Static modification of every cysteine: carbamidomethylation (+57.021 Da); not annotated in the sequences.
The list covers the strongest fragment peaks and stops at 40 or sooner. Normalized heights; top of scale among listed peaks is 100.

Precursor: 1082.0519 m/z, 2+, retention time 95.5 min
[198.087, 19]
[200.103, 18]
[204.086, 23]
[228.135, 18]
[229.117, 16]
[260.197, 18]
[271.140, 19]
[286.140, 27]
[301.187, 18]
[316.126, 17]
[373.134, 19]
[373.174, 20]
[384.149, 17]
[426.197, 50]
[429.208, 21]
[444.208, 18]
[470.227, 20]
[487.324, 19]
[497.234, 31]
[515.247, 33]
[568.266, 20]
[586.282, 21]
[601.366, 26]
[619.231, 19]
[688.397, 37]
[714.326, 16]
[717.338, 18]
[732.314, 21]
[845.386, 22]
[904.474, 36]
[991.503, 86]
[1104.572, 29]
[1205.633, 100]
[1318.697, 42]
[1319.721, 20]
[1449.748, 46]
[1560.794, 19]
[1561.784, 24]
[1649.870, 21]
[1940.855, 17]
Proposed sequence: ASGLDAAQMLTLSSESNNIIK, probability 99%
Elemental formula: C90H155N25O34S
Backbone bonds with an ion: 12 of 20
Source protein: Dynein regulatory complex protein 1/2 N-terminal domain-containing protein (g.22132, A0A1B6H2H7)
Residues whose order the peaks leave open: A1-D5, T11-L12, S14-E15, N18-I19, I20-K21
Assigned peaks:
[198.087, 19] b3-H2O
[200.103, 18] internal AQ
[204.086, 23] ?
[228.135, 18] internal NI
[229.117, 16] internal LD
[260.197, 18] y2
[271.140, 19] internal AAQ
[286.140, 27] internal GLD
[301.187, 18] ?
[316.126, 17] internal SNN
[373.134, 19] ?
[373.174, 20] internal SGLD
[384.149, 17] ?
[426.197, 50] b5-H2O
[429.208, 21] internal SNNI
[444.208, 18] b5
[470.227, 20] ?
[487.324, 19] y4
[497.234, 31] b6-H2O
[515.247, 33] b6
[568.266, 20] b7-H2O
[586.282, 21] b7
[601.366, 26] y5
[619.231, 19] ?
[688.397, 37] y6
[714.326, 16] ?
[717.338, 18] ?
[732.314, 21] ?
[845.386, 22] b9
[904.474, 36] y8
[991.503, 86] y9
[1104.572, 29] ?
[1205.633, 100] y11
[1318.697, 42] ?
[1319.721, 20] ?
[1449.748, 46] y13
[1560.794, 19] y14-NH3
[1561.784, 24] ?
[1649.870, 21] ?
[1940.855, 17] ?

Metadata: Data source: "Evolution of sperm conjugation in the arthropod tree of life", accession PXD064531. Sample conditions: organism: Cuerna striata; material: spermatostyles (pooled from several males); extract: SDS-PAGE gel slice, in-gel tryptic digest; fraction: gel slice 2. Enzymatic digestion was performed using trypsin. Mass spectrometer used: Orbitrap Fusion Lumos.